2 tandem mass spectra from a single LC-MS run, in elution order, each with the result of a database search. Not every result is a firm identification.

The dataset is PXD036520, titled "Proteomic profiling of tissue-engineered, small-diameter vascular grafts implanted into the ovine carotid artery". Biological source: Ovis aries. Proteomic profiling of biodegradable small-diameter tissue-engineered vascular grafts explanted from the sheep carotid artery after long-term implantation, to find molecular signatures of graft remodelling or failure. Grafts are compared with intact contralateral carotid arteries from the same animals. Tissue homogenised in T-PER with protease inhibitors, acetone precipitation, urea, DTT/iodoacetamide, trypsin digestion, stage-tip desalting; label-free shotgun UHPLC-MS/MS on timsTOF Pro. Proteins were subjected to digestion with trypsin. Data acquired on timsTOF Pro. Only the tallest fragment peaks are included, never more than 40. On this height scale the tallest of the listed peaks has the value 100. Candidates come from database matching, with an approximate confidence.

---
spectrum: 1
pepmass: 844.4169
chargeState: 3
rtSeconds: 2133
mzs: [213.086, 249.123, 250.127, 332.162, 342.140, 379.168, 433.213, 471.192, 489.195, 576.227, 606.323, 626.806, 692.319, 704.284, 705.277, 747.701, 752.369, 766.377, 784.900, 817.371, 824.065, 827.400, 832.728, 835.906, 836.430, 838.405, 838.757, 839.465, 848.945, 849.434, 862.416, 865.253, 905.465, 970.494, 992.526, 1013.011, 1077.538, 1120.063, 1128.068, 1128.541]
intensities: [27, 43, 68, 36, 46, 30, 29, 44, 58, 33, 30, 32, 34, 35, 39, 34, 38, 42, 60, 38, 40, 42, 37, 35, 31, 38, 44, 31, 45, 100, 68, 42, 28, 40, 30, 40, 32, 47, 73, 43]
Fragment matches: [(433.213, "y4"), (692.319, "y6 +QM"), (862.416, "y8 +GL"), (606.323, "y11^2 +HVI"), (784.900, "y14^2 +EGK[Carbamyl]"), (848.945, "y15^2 +Q"), (905.465, "y16^2 +L"), (1013.011, "y18^2 +SQ"), (1077.538, "y19^2 +E"), (1128.068, "y20^2 +T"), (489.195, "b4-H2O"), (576.227, "b5-H2O"), (704.284, "b6-H2O"), (705.277, "b6-NH3"), (817.371, "b7-H2O"), (249.123, "a2"), (838.405, "parent-H2O^3")]
Best candidate: EFTESQLQEGK[Carbamyl]HVIGLQMGSNR
Probability: 35%
Observed mass: 2530.229 Da

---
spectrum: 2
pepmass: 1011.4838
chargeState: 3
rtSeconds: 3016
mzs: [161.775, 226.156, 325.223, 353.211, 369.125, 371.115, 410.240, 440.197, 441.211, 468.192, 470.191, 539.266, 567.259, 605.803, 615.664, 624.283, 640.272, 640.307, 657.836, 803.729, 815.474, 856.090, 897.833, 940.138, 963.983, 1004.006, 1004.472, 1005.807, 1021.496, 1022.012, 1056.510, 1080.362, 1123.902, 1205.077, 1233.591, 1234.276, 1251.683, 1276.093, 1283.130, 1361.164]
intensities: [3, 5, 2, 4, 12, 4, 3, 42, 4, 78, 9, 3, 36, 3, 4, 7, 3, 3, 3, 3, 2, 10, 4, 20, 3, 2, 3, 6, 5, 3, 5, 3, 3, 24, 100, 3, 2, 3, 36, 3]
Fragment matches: [(1056.510, "y18^2"), (1205.077, "y21^2 +PAE"), (1233.591, "y22^2 +G"), (1283.130, "y23^2 +V"), (1361.164, "y25^2 +GV"), (940.138, "y26^3 +P"), (369.125, "b4"), (468.192, "b5 +V"), (567.259, "b6 +V"), (624.283, "b7 +G"), (440.197, "a5"), (539.266, "a6"), (1005.807, "parent-NH3^3"), (410.240, "internal PGVVG")]
Best candidate: C[Pyro-carbamidomethyl]APGVVGPAEADIDFDIIRNDNDTFTVK
Probability: 40%
Observed mass: 3031.430 Da